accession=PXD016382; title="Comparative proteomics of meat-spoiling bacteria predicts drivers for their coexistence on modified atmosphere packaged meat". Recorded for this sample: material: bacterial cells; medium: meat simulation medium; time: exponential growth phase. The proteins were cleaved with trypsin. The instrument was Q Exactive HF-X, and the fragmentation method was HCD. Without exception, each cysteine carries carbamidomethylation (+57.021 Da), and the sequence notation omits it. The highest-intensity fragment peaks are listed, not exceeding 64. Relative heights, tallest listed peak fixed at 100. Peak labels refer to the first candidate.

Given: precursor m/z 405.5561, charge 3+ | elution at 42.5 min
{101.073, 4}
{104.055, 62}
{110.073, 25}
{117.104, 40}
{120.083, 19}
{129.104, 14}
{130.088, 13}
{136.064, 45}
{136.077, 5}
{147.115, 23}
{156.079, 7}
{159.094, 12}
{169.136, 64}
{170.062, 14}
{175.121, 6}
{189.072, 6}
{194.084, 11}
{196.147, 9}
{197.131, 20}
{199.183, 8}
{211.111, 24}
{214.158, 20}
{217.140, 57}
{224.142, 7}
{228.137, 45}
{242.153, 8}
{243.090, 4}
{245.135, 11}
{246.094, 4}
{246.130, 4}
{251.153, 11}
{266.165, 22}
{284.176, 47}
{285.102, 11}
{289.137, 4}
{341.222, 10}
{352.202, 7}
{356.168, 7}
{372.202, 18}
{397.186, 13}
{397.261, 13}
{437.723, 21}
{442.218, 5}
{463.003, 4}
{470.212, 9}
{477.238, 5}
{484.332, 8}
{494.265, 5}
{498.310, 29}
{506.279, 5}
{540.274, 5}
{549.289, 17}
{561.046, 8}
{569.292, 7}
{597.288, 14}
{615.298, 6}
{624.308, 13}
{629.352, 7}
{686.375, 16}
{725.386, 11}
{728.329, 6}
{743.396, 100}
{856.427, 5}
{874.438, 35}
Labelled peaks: 147.115: y1, 284.176: y2, 397.261: y3, 498.310: y4, 629.352: y5, 686.375: y6, 743.396: y7, 372.202: y7(2+), 874.438: y8, 437.723: y8(2+), 494.265: y9(2+), 228.137: b2, 341.222: b3, 129.104: y1-H2O, 130.088: y1-NH3, 266.165: y2-H2O, 725.386: y7-H2O, 856.427: y8-H2O, 549.289: y10-H2O(2+), 211.111: b2-NH3, 189.072: internal MG, 214.158: internal QL-CO, 217.140: internal LM-CO, 242.153: internal QL, 245.135: internal LM, 246.094: internal MGG, 251.153: internal LH, 352.202: internal TLH, 101.073: imm. Q, 104.055: imm. M, 110.073: imm. H
Peptide matches:
  VQLMGGMTLHK, probability 0.99
PTMs: none | Elemental formula: C52H91N15O14S2 | Calculated monoisotopic mass: 1213.6311 Da | Intensity explained: 63% | Protein: Protein translocase subunit SecA (secA, A0AAW9JZ44) | Organism: Carnobacterium maltaromaticum | Residues whose order the peaks leave open: V1-Q2